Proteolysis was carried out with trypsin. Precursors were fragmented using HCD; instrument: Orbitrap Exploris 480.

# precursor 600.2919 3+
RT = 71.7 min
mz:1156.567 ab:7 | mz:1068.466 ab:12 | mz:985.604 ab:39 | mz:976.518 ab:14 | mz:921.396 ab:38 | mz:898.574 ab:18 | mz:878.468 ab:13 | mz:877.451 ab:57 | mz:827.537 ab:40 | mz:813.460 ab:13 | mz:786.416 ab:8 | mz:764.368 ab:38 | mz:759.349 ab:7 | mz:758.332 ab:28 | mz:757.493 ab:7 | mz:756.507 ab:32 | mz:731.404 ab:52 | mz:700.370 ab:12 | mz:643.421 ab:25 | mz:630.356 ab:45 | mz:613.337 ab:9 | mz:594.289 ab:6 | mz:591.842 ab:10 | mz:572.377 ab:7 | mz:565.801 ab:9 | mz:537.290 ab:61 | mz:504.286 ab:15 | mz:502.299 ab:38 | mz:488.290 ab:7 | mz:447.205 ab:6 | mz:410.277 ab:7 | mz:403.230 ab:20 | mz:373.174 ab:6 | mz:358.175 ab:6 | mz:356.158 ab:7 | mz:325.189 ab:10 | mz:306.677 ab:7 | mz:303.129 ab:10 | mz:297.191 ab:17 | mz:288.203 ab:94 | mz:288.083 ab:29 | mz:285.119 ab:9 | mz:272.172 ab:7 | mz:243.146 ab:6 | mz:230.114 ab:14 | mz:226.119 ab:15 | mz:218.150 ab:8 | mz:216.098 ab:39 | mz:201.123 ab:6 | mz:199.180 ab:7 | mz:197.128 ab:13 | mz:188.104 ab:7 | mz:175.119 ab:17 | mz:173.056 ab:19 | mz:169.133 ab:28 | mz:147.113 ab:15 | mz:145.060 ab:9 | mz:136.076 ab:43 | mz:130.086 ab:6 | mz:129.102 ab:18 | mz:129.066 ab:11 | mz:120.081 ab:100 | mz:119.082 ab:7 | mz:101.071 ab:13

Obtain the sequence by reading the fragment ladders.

Precursor: m/z 600.2919; charge: 3+; neutral mass: 1797.854 Da.

Starting from water plus a proton (19.018), the y series reads from the C-terminus:
y1 175.119: +156.101 = R
y2 288.203: +113.084 = L/I
y3 403.230: +115.027 = D
y4 502.299: +99.069 = V
y5 630.356: +128.057 = Q
y6 731.404: +101.048 = T
y7 878.468: +147.064 = F
y9 1156.567: +278.099 = a gap, perhaps D + Y, or F + M
Remainder from the last y ion to MH+: 642.29 = an open gap

We read the b series from the N-terminus, starting from a proton (1.007):
b2 173.056: +172.049 = a gap, perhaps D + G
b3 288.083: +115.027 = D
b ion 758.332: +470.249 = an open gap
b ion 921.396: +163.064 = Y
b ion 1068.466: +147.070 = F

b 288.083 plus y 1156.567 differs from the neutral mass plus two protons by 355.22 = an open gap
b 758.332 plus y 1156.567 differs from the neutral mass plus two protons by 115.03 = D

What the steps support is <172.049>D<355.22>DYFTQVDLR; they leave the rest open. L = Leu or Ile.

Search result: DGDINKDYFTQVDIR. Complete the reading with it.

The gap of 172.049 is DG, calculated 172.048.
The gap of 355.22 is INK, calculated 355.222.
Its calculated mass is 1797.853 Da, and the precursor gives 1797.854.

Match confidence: firm
What each peak is: imm(Q) = 101.071; imm(F) = 120.081; imm(Y) = 136.076; a2 = 145.060; b2 = 173.056; y1 = 175.119; internal-TQ = 230.114; internal-NK = 243.146; b3 = 288.083; y2 = 288.203; y5-H2O++ = 306.677; internal-NKD = 358.175; y3 = 403.230; y4 = 502.299; precursor-H2O+++ = 594.289; y5-NH3 = 613.337; y5 = 630.356; y6 = 731.404; b7 = 758.332; y7 = 878.468; b8 = 921.396; b9 = 1068.466; y9 = 1156.567
Probable co-eluting peptide: TNSAALAQILAK (2+, m/z 600.85): y1 = 147.113; b2 = 216.098; y2 = 218.150; b3 = 303.129; y5 = 572.377; y8 = 827.537; y9 = 898.574; y10 = 985.604